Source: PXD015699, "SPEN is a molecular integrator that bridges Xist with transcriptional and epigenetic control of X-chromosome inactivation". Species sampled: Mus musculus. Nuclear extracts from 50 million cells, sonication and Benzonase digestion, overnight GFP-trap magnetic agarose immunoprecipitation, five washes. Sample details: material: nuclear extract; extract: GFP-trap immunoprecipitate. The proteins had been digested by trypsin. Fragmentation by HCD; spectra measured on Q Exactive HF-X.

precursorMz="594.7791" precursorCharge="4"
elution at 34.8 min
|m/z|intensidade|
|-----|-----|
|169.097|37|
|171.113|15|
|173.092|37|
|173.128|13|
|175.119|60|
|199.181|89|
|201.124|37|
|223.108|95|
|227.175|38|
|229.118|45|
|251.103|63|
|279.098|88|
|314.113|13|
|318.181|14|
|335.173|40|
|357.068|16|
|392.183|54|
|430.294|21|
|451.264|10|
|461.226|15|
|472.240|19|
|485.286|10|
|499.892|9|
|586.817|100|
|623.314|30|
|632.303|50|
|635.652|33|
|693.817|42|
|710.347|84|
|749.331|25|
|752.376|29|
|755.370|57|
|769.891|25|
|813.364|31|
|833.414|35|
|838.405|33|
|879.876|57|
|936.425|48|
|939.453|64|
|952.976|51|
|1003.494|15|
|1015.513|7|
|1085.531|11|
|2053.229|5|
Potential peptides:
1) YDLILDEQGEDSKSSHSHTSK (90%)
Modified residues: none; Chemical formula: C99H154N28O40; Precursor error: -0.2 ppm; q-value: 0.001; From protein: Peptidyl-prolyl cis-trans isomerase-like 4 (Ppil4, Q9CXG3)
Fragment assignments:
mz,ion
279.098,b2
251.103,a2
879.876,y16++
392.183,b3
936.425,y17++
693.817,y13++
813.364,y15-H2O++
749.331,y14-NH3++
1085.531,y10